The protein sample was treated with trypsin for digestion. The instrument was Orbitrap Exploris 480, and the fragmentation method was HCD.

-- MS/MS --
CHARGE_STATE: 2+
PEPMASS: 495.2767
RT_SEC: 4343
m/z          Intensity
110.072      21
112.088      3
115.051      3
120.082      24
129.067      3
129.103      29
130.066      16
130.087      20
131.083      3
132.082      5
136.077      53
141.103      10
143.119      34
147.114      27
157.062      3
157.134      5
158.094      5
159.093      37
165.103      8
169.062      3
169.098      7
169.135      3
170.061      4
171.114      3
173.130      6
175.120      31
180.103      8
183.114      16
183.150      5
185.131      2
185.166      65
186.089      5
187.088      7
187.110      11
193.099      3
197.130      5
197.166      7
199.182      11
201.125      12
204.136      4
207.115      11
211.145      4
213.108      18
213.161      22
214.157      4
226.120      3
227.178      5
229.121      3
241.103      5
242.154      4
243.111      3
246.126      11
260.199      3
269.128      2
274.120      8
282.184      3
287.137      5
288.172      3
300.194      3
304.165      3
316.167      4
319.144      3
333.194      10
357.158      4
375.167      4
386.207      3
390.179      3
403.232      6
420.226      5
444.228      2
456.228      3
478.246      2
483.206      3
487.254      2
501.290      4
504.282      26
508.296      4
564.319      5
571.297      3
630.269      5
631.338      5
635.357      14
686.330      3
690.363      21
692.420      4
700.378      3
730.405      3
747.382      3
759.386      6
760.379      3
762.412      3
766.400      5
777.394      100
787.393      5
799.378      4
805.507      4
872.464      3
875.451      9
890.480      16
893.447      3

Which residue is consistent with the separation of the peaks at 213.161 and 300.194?
Gap of 87.033 observed, consistent with residue mass 87.032 for serine (S).

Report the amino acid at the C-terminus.
Arginine, i.e. R.

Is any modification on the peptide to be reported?
No, none.

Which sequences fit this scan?
VLSWTVER (near certain)

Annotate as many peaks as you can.
112.088 R-NH3 immonium
158.094 y1-NH3
159.093 W immonium
175.120 y1
185.166 a2
213.161 b2
282.184 b3-H2O
287.137 y2-NH3
300.194 b3
304.165 y2
357.158 int SWT-H2O
375.167 int SWT
386.207 y3-NH3
403.232 y3
487.254 y4-NH3
504.282 y4
690.363 y5
759.386 y6-H2O
777.394 y6
872.464 y7-H2O
890.480 y7

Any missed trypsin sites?
The peptide contains none.

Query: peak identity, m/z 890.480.
m/z 890.480 represents y7, namely the last 7 residues (LSWTVER), charge 1+.